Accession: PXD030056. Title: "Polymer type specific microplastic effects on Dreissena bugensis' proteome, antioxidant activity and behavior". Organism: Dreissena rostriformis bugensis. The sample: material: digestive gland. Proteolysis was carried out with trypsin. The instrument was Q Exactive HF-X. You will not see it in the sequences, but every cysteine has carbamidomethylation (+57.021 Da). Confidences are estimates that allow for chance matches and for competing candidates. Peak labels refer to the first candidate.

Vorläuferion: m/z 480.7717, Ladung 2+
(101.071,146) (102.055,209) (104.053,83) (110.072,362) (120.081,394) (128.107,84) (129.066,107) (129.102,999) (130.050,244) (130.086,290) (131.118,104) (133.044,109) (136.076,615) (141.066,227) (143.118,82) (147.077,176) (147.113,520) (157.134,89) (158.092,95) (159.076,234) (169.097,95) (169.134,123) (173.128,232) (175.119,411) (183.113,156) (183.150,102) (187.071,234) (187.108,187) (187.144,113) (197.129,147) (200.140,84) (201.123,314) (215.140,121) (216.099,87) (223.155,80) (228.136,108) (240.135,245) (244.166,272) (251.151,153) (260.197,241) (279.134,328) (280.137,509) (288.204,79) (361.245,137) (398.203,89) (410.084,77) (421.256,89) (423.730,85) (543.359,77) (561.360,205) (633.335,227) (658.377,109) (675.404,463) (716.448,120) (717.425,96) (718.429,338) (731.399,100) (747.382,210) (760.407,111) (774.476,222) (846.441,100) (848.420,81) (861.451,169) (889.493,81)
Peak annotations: 147.113 -> y1+ +K, 260.197 -> y2+ +L, 361.245 -> y3+ +T, 561.360 -> y5+ +SL, 675.404 -> y6+ +N, 774.476 -> y7+ +V, 889.493 -> y8+ +D, 187.071 -> b2+ +AD, 129.102 -> y1-H2O+, 130.086 -> y1-NH3+, 658.377 -> y6-NH3+, 159.076 -> a2+
Candidate peptides:
1. ADVNSLTLK (99%)
PTMs: none; Theoretical neutral mass: 959.5288 Da; Precursor error: +0.1 ppm; Intensity explained: 29%; Bond coverage: 7 of 8; Specificity: one end was not made by the enzyme; Residues the ladder does not order: S5-L6